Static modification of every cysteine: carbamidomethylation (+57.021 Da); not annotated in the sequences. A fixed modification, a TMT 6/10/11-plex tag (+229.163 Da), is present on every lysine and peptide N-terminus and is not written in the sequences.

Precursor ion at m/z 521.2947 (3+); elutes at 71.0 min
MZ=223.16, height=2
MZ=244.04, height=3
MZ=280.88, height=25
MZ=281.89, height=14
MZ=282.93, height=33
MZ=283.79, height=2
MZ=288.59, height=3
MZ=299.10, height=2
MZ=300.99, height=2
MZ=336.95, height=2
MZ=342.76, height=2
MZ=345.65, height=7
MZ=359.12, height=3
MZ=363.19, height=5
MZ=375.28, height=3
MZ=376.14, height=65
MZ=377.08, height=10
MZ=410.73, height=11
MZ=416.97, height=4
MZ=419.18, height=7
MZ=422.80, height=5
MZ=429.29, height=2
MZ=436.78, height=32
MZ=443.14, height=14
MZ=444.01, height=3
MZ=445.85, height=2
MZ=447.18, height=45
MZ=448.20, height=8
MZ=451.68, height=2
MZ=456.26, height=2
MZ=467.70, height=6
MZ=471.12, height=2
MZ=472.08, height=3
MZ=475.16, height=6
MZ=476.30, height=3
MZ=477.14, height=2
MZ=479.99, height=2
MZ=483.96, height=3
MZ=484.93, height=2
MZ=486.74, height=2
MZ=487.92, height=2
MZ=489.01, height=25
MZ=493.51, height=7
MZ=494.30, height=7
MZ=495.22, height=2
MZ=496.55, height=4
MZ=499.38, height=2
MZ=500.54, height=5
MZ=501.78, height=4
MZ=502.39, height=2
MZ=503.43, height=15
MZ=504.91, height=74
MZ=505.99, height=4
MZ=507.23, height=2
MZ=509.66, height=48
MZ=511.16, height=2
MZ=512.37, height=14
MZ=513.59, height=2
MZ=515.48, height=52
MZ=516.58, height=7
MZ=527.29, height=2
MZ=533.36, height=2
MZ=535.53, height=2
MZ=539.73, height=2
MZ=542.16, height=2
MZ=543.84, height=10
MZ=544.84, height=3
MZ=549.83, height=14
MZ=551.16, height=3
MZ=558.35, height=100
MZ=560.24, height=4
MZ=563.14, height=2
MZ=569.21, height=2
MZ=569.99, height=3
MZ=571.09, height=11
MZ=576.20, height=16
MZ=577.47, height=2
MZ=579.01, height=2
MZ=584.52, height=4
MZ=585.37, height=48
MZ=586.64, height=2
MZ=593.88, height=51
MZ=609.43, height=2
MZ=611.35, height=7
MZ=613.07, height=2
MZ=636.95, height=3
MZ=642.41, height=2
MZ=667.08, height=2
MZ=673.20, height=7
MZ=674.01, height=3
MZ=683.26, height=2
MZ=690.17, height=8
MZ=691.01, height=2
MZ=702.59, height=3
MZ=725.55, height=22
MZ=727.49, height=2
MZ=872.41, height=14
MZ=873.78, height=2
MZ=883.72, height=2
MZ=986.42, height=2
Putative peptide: NVPANFNEAK [firm]
Mods: only the fixed ones
Elemental formula: C64[13C]8H114N16[15N]2O20
Theoretical neutral mass: 1560.8666 Da
Error: -2.8 ppm
Explained intensity: 45%
Bond coverage: 7 of 9
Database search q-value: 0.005
Residues whose order the peaks leave open: N1-V2, P3-A4
Labelled peaks:
y(1)-17: 359.12
y(1): 376.14
y(1) isotope: 377.08
y(5)-17^2+ or y(5)-18^2+: 410.73
y(5)^2+: 419.18
b(6)^2+: 436.78
b(2): 443.14
b(2) isotope: 444.01
y(2): 447.18
y(2) isotope: 448.20
precursor-18^3+: 515.48
b(8)^2+: 558.35
y(8)^2+: 560.24
y(3): 576.20
b(9)^2+: 593.88
b(4): 611.35
y(4): 690.17
y(4) isotope: 691.01
b(6): 872.41
b(7): 986.42

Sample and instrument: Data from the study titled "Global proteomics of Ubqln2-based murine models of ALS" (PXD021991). Organisms in this study: Homo sapiens and Mus musculus. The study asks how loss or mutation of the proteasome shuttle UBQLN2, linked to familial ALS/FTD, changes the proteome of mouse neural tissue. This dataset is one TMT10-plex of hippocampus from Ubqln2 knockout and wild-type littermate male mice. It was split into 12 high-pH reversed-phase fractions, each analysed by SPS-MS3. Conditions of this sample: material: hippocampus; tmt channels: Ubqln2 knockout and wild type littermates mixed; method: TMT10-plex SPS-MS3, Orbitrap Fusion; fraction: 6. Protein digestion was performed with trypsin. The spectra were recorded with CID fragmentation. Low-resolution MS/MS; allow 0.5 m/z on fragment masses.